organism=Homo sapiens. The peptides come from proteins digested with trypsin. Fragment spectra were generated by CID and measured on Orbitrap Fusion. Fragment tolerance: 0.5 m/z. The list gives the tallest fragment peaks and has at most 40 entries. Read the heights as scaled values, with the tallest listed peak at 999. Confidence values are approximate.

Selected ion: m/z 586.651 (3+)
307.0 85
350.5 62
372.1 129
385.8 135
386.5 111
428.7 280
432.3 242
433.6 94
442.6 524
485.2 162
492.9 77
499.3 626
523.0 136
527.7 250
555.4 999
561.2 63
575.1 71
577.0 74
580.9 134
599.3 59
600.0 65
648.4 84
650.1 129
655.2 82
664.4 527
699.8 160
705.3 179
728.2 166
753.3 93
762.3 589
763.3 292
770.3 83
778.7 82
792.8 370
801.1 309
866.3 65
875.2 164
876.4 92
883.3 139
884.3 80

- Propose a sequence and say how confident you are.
  [TMT6plex]-RPESALLGGSEAGER
How sure: near certain

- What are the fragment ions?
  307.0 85 b3++
350.5 62 b4++
372.1 129 unassigned
385.8 135 b5++
386.5 111 unassigned
428.7 280 unassigned
432.3 242 y4
433.6 94 unassigned
442.6 524 b6++
485.2 162 unassigned
492.9 77 unassigned
499.3 626 b7++
523.0 136 unassigned
527.7 250 b8++
555.4 999 unassigned
561.2 63 y5
575.1 71 unassigned
577.0 74 unassigned
580.9 134 parent-H2O+++
599.3 59 b10++
600.0 65 unassigned
648.4 84 y6
650.1 129 unassigned
655.2 82 unassigned
664.4 527 unassigned
699.8 160 b12++
705.3 179 y7
728.2 166 b13++
753.3 93 b5-NH3
762.3 589 y8
763.3 292 y8 13C
770.3 83 b5
778.7 82 unassigned
792.8 370 b14++
801.1 309 unassigned
866.3 65 b6-NH3
875.2 164 unassigned
876.4 92 unassigned
883.3 139 unassigned
884.3 80 unassigned

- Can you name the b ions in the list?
  b3, b4, b5, b6, b7, b8, b10, b12, b13 and b14.

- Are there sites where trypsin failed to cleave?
  No site was missed.

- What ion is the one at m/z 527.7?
  Assignment for m/z 527.7: b8++, i.e. the first 8 residues (RPESALLG), charge 2+.